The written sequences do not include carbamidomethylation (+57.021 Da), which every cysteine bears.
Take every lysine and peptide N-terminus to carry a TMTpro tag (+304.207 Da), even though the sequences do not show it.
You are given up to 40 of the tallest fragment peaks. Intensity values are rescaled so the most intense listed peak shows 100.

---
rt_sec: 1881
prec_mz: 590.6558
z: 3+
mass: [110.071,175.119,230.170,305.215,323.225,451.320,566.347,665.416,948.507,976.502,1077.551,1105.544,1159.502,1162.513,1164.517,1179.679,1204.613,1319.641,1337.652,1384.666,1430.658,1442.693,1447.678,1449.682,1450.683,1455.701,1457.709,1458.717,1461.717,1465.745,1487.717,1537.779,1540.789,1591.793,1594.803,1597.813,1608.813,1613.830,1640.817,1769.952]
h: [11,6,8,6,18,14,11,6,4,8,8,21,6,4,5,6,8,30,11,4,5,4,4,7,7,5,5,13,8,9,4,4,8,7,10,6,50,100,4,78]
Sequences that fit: {"RQEEEEVDK": "99%"}
Explained intensity: 36%
Backbone bonds with an ion: 4 of 8
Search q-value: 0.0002
Residues whose order the peaks leave open: R1-E5
Explained peaks: {"1769.952": "p", "1319.641": "b8", "1105.544": "b6", "451.320": "y1", "566.347": "y2", "976.502": "b5", "1077.551": "a6", "1204.613": "b7", "305.215": "intact tag", "665.416": "y3", "948.507": "a5"}

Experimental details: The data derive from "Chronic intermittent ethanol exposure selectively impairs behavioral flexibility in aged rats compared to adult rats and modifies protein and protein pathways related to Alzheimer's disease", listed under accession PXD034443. The sample comes from Rattus norvegicus. Sample details: material: hippocampus; time: young adult (8 weeks old at start); tmt mix: ethanol gavage and water gavage rats; fraction: 8. Peptides were produced with trypsin as the protease. Acquisition instrument: Q Exactive HF.